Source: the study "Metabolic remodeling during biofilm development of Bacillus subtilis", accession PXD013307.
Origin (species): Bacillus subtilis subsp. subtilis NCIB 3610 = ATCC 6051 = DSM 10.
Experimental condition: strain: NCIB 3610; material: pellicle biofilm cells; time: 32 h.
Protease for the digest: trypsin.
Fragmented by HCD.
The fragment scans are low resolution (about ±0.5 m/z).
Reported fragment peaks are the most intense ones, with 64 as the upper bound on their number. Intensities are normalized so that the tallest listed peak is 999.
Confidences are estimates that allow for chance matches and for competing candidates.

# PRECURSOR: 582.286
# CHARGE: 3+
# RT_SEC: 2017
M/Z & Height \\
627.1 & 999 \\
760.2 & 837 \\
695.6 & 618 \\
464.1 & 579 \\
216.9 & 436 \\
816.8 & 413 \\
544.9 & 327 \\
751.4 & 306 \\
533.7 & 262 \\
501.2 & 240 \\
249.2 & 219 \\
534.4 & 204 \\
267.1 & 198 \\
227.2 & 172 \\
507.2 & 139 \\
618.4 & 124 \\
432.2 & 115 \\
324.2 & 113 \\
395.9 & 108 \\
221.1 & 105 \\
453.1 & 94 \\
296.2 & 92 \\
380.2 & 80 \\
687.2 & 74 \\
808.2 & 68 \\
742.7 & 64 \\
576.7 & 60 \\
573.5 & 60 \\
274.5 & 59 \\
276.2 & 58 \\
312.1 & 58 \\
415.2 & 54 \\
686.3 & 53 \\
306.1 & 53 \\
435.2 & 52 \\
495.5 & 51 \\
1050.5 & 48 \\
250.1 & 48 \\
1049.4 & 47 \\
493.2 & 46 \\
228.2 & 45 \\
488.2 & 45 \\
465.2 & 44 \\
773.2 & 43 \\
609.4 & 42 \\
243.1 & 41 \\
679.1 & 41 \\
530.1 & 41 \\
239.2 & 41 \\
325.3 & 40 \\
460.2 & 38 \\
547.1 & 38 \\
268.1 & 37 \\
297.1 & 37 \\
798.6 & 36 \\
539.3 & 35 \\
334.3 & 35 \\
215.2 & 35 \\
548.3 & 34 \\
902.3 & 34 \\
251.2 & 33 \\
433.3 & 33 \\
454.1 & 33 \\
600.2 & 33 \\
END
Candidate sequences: {"ILEHWFENEDTRR": "99%"}
Formula: C77H113N23O24
Explained intensity: 62%
Backbone bonds with an ion: 8 of 12
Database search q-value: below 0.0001
Protein: Uncharacterized N-acetyltransferase YfmK (yfmK, O34536)
Protein positions: 17-29
Species: Bacillus subtilis
Order taken from the database: N8-D10, T11-R13
Peaks accounted for:
- 216.9: y3++
- 227.2: b2+
- 395.9: y6++
- 432.2: y3+
- 433.3: y3+ isotope
- 460.2: y7++
- 464.1: y10+++
- 493.2: b4+
- 501.2: y11-H2O+++ or y11-NH3+++
- 507.2: y11+++
- 533.7: y8++
- 544.9: y12+++
- 627.1: y9++
- 695.6: y10++
- 760.2: y11++
- 816.8: y12++